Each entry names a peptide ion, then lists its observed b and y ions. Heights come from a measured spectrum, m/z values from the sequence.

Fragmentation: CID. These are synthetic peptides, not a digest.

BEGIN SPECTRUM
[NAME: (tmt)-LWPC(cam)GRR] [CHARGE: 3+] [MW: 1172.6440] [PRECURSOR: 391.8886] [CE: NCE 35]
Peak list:
175.119 [36] [y1+]
194.624 [9] [y3++]
274.640 [2] [y4++]
323.166 [43] [y5++]
331.220 [3] [y2+]
343.254 [45] [b1+]
416.206 [22] [y6++]
500.273 [72] [b6++]
529.334 [100] [b2+]
548.272 [12] [y4+]
626.386 [28] [b3+]
645.325 [7] [y5+]
786.417 [2] [b4+]
843.438 [3] [b5+]
END SPECTRUM

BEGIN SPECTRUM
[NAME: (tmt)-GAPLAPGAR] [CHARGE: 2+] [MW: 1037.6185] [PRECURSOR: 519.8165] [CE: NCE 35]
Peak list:
175.119 [15] [y1+]
246.156 [2] [y2+]
287.192 [20] [b1+]
303.178 [3] [y3+]
341.206 [3] [y7++]
358.229 [39] [b2+]
376.724 [21] [y8++]
400.230 [21] [y4+]
455.282 [9] [b3+]
471.267 [12] [y5+]
568.366 [37] [b4+]
584.352 [6] [y6+]
639.403 [100] [b5+]
681.404 [75] [y7+]
736.456 [2] [b6+]
752.441 [11] [y8+]
793.477 [8] [b7+]
864.514 [18] [b8+]
END SPECTRUM

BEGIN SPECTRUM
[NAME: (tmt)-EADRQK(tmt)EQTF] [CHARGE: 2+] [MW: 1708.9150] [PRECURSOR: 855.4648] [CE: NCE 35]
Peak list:
359.213 [9] [b1+]
395.193 [1] [y3+]
415.222 [2] [b5++]
430.250 [6] [b2+]
545.277 [61] [b3+]
583.330 [100] [y7++]
593.851 [15] [b6++]
640.843 [6] [y8++]
658.372 [76] [b7++]
676.362 [64] [y9++]
701.378 [12] [b4+]
722.401 [55] [b8++]
772.925 [39] [b9++]
829.437 [11] [b5+]
881.493 [9] [y5+]
1009.552 [9] [y6+]
1165.653 [56] [y7+]
1186.694 [2] [b6+]
1280.680 [4] [y8+]
1315.737 [2] [b7+]
1351.717 [9] [y9+]
END SPECTRUM